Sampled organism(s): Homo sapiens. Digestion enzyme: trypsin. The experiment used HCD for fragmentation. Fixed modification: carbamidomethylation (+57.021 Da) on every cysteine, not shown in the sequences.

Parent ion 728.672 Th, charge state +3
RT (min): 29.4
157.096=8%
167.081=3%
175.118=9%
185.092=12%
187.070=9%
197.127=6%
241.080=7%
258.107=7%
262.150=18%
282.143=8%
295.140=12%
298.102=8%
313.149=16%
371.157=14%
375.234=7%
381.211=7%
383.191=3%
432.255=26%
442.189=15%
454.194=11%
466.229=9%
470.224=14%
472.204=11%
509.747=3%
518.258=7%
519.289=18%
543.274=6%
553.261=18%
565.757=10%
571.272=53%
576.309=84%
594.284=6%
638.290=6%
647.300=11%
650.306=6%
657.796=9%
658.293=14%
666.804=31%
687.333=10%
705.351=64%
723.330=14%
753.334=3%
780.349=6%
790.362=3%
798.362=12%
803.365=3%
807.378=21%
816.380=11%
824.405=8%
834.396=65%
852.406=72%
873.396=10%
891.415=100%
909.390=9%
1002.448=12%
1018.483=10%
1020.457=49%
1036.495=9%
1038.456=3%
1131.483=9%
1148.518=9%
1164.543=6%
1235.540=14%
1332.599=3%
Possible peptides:
* VPSGETPPSPSQEGEEGSGLSR (98%)
PTMs: none
Elemental formula: C89H142N26O38
Calculated mass: 2182.9978 Da
Intensity explained: 87%
Cleavages seen: 16 of 21
Protein: Zinc finger protein 219 (ZNF219, Q9P2Y4)
Location: 690-711
Protein's organism: Homo sapiens
Residues whose order the peaks leave open: V1-P2, S3-E5, P7-S9
Peak assignments: 891.415 [y9]; 576.309 [y6]; 852.406 [b9]; 834.396 [y8]; 705.351 [y7]; 571.272 [b6]; 1020.457 [y10]; 666.804 [y13^2]; 432.255 [y4]; 807.378 [y16^2]; 519.289 [y5]; 553.261 [b6-H2O]; 262.150 [y2]; 313.149 [internal PSQ]; 470.224 [b5]; 1235.540 [y12]; 658.293 [y13-NH3^2]; 371.157 [internal PSGE]; 295.140 [internal PSQ-H2O]; 1002.448 [y10-H2O]; 798.362 [y16-H2O^2]; 185.092 [internal PS]; 816.380 [y8-H2O]; 472.204 [internal PSGET]; 873.396 [y9-H2O]; 565.757 [y11-H2O^2]; 1018.483 [b11-H2O]; 466.229 [internal PPSPS]; 657.796 [y13-H2O^2]; 1148.518 [y11]; 1131.483 [y11-NH3]; 175.118 [y1]; 187.070 [internal GE]; 1036.495 [b11]; 157.096 [internal PS-CO]; 282.143 [internal PPS]; 375.234 [y3]; 258.107 [internal QE]; 594.284 [internal PPSPSQ]; 1164.543 [b12]; 543.274 [a6]; 197.127 [b2]; 167.081 [internal PS-H2O]; 383.191 [internal TPPS]; 1332.599 [y13]